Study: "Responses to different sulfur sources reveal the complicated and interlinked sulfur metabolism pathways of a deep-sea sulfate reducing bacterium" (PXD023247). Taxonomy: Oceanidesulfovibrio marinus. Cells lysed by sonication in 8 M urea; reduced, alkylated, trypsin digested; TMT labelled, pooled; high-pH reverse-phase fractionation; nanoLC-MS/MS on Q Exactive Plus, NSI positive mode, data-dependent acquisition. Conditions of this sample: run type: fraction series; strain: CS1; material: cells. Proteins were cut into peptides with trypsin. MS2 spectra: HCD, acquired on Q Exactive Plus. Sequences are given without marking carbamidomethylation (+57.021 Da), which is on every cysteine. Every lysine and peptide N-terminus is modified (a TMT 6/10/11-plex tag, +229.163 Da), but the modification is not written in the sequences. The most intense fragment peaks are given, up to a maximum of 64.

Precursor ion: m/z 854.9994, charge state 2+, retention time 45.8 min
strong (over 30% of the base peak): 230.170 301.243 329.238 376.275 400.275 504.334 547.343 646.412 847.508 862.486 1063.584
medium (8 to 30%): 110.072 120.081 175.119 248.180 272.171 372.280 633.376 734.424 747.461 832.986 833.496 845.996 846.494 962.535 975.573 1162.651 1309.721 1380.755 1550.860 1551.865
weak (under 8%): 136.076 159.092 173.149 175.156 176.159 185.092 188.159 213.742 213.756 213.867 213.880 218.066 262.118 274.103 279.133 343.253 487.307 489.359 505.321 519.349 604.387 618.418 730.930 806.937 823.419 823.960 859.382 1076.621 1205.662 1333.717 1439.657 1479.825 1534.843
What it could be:
- VAFVTDLTEQK, almost certain
PTMs: only the fixed ones
Intensity explained: 77%
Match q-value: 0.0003
Observed mass: 1707.984 Da
Peptide ends: one end was not made by the enzyme
Marked peaks:
F immonium	120.08
tag ion	230.17
a1	301.24
b1	329.24
a2	372.28
y1	376.28
b2	400.28
y2-17	487.31
y2	504.33
a3	519.35
b3	547.34
a4	618.42
y3	633.38
b4	646.41
y4	734.42
b5	747.46
precursor-18^2	846.00
precursor-18^2 iso1	846.49
y5	847.51
b6	862.49
y6	962.54
b7	975.57
y7	1063.58
b8	1076.62
y8	1162.65
b9	1205.66
y9	1309.72
b10	1333.72
y10	1380.76